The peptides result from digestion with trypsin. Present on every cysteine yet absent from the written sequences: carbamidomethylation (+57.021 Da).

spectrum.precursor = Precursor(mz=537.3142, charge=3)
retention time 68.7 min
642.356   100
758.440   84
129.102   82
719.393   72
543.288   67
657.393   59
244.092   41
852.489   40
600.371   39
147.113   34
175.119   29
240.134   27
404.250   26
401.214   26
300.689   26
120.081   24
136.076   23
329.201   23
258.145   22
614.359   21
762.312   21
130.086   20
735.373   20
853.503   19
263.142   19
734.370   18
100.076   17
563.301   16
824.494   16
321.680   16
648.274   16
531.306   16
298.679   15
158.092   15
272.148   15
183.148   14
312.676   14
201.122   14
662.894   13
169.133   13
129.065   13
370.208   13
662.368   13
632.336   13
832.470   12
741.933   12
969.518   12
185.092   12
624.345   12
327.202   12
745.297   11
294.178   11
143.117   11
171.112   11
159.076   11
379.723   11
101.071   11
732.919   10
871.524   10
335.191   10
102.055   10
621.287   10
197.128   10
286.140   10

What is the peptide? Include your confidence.
1. (fo)-VGTTRVPLTGPVKEK (fairly confident, 90%)

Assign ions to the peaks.
a1+ at 100.076; immonium E at 102.055; y1-H2O+ at 129.102; y1-NH3+ at 130.086; y1+ at 147.113; internal GT at 159.076; internal VP-CO at 169.133; b2+ at 185.092; internal VP at 197.128; a3+ at 258.145; b5-H2O++ at 263.142; b5++ at 272.148; b3+ at 286.140; y5++ at 300.689; b6-H2O++ at 312.676; b6++ at 321.680; y6++ at 329.201; b7++ at 370.208; y7++ at 379.723; y3+ at 404.250; parent-H2O+++ at 531.306; b5+ at 543.288; y5+ at 600.371; a6+ at 614.359; b6-H2O+ at 624.345; b6+ at 642.356; y6+ at 657.393; y12++ at 662.894; y14++ at 741.933; y7+ at 758.440; a8+ at 824.494; b8+ at 852.489; y8+ at 871.524

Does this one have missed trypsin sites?
The sequence shows 2: after R5 and K13.